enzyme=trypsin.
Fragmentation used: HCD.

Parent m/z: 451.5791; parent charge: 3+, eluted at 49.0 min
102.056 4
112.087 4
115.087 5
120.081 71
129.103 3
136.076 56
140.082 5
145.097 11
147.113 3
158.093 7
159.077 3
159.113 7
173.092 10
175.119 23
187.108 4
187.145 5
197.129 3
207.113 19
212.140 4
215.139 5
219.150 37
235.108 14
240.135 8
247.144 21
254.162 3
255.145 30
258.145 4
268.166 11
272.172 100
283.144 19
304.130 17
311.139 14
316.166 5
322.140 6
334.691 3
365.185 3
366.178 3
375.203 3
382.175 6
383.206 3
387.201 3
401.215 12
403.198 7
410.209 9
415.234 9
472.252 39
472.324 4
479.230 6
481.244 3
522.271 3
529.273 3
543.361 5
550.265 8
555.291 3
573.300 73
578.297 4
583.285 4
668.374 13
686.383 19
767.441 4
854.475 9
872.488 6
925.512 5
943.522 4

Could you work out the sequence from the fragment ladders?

The precursor has m/z 451.5791 and charge 3+, which gives a neutral mass of 1351.715 Da.

y ladder as read from the C-terminus, with water plus a proton (19.018) as the base:
y1 175.119: +156.101 = R
y2 272.172: +97.053 = P
y3 401.215: +129.043 = E
y4 472.252: +71.037 = A
y5 573.300: +101.048 = T
y6 686.383: +113.083 = L/I
y8 872.488: +186.105 = a gap that may be S + V (this step gives no order)
y9 943.522: +71.034 = A
Remainder from the last y ion to MH+: 409.20 = an unassigned stretch

Beginning at a proton (1.007), read the b ions from the N-terminus:
b2 247.144: +246.137 = a gap that may be F + V (this step gives no order)
b3 410.209: +163.065 = Y
b4 481.244: +71.035 = A

Putting the steps together: (246.137 Da)YA(186.105 Da)LTAEPR. This is not a full sequence. Any L could be I.

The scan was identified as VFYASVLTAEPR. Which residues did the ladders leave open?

246.137: VF, 246.137 by calculation
186.105: SV, 186.100 by calculation
Calculated mass 1351.714 Da; observed 1351.715 Da.

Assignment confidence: 99%
Annotated peaks: 102.056 = imm(E); 112.087 = imm(R-NH3); 120.081 = imm(F); 136.076 = imm(Y); 145.097 = internal TA-CO; 158.093 = y1-NH3; 159.077 = internal AS; 159.113 = internal SV-CO; 173.092 = internal TA; 175.119 = y1; 187.108 = internal SV; 187.145 = internal LT-CO; 197.129 = internal LT-H2O; 207.113 = internal YA-CO; 215.139 = internal LT; 219.150 = a2; 235.108 = internal YA; 240.135 = internal ASV-H2O; 247.144 = b2; 254.162 = y2-H2O; 255.145 = y2-NH3; 258.145 = internal ASV; 272.172 = y2; 283.144 = internal FY-CO; 304.130 = internal YAS-H2O; 311.139 = internal FY; 322.140 = internal YAS; 334.691 = y6-H2O(2+); 382.175 = internal FYA; 383.206 = y3-H2O; 401.215 = y3; 410.209 = b3; 472.252 = y4; 481.244 = b4; 550.265 = b5-H2O; 555.291 = y5-H2O; 573.300 = y5; 668.374 = y6-H2O; 686.383 = y6; 767.441 = y7-H2O; 854.475 = y8-H2O; 872.488 = y8; 925.512 = y9-H2O; 943.522 = y9